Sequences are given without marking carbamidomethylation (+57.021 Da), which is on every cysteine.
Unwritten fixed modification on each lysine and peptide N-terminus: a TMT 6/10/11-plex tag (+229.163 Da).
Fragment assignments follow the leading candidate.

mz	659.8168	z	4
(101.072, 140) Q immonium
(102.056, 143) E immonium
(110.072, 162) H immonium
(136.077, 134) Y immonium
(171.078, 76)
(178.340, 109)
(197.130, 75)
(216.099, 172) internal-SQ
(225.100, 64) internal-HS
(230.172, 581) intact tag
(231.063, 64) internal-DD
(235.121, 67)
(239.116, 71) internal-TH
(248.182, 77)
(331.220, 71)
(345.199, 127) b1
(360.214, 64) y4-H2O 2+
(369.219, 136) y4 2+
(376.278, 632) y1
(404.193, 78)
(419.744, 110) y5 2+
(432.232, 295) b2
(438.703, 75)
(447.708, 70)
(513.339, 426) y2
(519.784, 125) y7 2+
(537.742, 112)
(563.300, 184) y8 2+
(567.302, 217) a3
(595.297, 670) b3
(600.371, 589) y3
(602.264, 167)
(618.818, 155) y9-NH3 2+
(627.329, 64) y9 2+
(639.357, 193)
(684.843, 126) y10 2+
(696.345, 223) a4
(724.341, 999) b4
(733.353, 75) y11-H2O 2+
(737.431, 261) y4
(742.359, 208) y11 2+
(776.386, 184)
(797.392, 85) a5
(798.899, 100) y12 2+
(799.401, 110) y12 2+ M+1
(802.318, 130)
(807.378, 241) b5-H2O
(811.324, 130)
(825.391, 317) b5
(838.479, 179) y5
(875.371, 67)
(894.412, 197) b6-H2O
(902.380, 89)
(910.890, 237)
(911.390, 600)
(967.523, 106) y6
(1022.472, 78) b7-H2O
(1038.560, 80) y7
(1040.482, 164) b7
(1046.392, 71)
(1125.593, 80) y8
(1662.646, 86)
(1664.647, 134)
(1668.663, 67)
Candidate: DSYETSQLDDQSAETHSHK (prob. 0.99)
Modifications: only the fixed ones | Mass error: -0.9 ppm | Matched intensity: 75% | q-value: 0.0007 | Protein: Osteopontin (SPP1, P10451) | Position in protein: 223-241 | Neutral mass: 2635.238 Da | Order not fixed by the main ion series: S6-Q7

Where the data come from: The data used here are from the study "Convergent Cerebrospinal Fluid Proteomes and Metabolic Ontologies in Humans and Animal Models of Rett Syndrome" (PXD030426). Organisms in this study: Homo sapiens and Rattus norvegicus. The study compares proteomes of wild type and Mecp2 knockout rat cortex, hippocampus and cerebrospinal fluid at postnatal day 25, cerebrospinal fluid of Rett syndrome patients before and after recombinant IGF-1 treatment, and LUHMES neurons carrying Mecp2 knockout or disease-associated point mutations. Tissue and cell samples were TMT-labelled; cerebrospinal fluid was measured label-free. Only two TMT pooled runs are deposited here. The digesting enzyme was trypsin. Instrument used: Orbitrap Fusion Lumos. Fragmentation used: HCD.